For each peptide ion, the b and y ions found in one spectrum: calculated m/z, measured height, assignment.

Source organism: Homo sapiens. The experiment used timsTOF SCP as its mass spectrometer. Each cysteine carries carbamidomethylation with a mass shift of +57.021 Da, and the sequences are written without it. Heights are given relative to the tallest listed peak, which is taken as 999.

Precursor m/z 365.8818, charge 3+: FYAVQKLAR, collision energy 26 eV
311.139	804	b2
359.240	999	y3
382.176	586	b3
487.335	586	y4
615.394	907	y5
714.462	609	y6
785.499	655	y7

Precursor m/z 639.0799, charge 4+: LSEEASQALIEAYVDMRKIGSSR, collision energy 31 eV
330.166	503	b3
402.246	297	y7 2+
406.204	351	y4
459.209	480	b4
467.766	999	y8 2+
519.289	862	y5
525.280	633	y9 2+
530.246	99	b5
574.814	541	y10 2+
617.278	191	b6
647.383	420	y6
656.346	786	y11 2+
691.864	465	y12 2+
745.336	313	b7
756.385	900	y13 2+
812.927	602	y14 2+
816.373	198	b8
869.469	366	y15 2+
904.988	534	y16 2+
929.457	351	b9
1048.052	595	y19 2+

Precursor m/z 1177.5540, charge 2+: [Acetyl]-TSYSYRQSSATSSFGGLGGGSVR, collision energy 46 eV
394.161	999	b3
481.193	575	b4
532.284	794	y6
645.368	410	y7
800.357	739	b6

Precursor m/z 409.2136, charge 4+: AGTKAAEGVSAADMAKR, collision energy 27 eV
346.181	500	y6 2+
358.208	486	b4
374.251	527	y3
425.216	389	y8 2+
500.283	874	b6
505.292	652	y4
620.318	763	y5
686.347	583	b8
691.356	805	y6
762.393	666	y7
849.425	361	y8
948.493	999	y9

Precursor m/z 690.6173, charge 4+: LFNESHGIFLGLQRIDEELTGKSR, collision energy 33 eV
261.160	696	b2
262.151	120	y2
274.661	828	y5 2+
331.203	424	y6 2+
375.203	57	b3
390.246	544	y3
393.182	822	b7 2+
447.267	619	y4
460.246	417	y8 2+
523.259	715	b9 2+
548.315	999	y5
579.801	702	b10 2+
591.277	114	b5
652.352	354	y11 2+
661.399	500	y6
664.854	335	b12 2+
716.381	619	y12 2+
728.336	120	b6
772.923	367	y13 2+
785.358	411	b7
790.442	398	y7
801.434	721	y14 2+
857.976	341	y15 2+
898.442	341	b8
919.484	500	y8
931.510	443	y16 2+
985.510	316	b17 2+
988.052	57	y17 2+
1016.563	487	y18 2+
1045.510	183	b9
1050.031	417	b18 2+
1147.595	215	y10
1158.594	247	b10

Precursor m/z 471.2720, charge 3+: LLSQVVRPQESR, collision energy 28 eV
227.175	122	b2
262.151	152	y2
314.207	157	b3
386.707	126	y6 2+
436.241	164	y7 2+
485.775	269	y8 2+
511.311	103	b9 2+
519.252	145	y4
549.804	190	y9 2+
593.320	999	y10 2+
616.305	339	y5
649.862	190	y11 2+
772.406	42	y6
970.543	75	y8

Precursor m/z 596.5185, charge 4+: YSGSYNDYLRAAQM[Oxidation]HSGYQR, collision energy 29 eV
251.103	804	b2
303.178	934	y2
374.180	234	y6 2+
511.727	584	y8 2+
523.262	908	y4
610.273	350	b10 2+
610.294	895	y5
681.310	843	b12 2+
717.357	688	y12 2+
747.353	493	y6
798.889	571	y13 2+
856.402	649	y14 2+
894.389	882	y7
913.424	636	y15 2+
994.955	999	y16 2+
1290.575	117	b11

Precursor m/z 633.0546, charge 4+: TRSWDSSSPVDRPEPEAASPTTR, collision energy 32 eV
281.153	922	y5 2+
323.651	663	b5 2+
367.167	999	b6 2+
377.214	346	y3
474.267	711	y4
531.267	634	b4
561.299	86	y5
578.286	509	y11 2+
632.336	202	y6
646.294	259	b5
703.373	384	y7
713.850	672	y13 2+
733.326	394	b6
763.384	432	y14 2+
811.910	730	y15 2+
820.358	240	b7
849.398	807	b15 2+
855.426	86	y16 2+
913.919	692	b16 2+
1155.564	471	y11

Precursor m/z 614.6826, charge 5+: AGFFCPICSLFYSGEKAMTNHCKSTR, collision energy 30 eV
276.134	961	b3
276.167	506	y2
394.695	658	y6 2+
423.203	746	b4
451.717	999	y7 2+
491.294	620	y4
502.241	835	y8 2+
567.761	721	y9 2+
583.233	114	b5
603.279	771	y10 2+
651.324	531	y5
667.327	291	y11 2+
680.286	367	b6
760.359	873	y13 2+
788.383	683	y6
793.370	910	b7
803.875	822	y14 2+
885.406	594	y15 2+
902.426	139	y7
958.941	316	y16 2+
1003.474	266	y8
1205.551	303	y10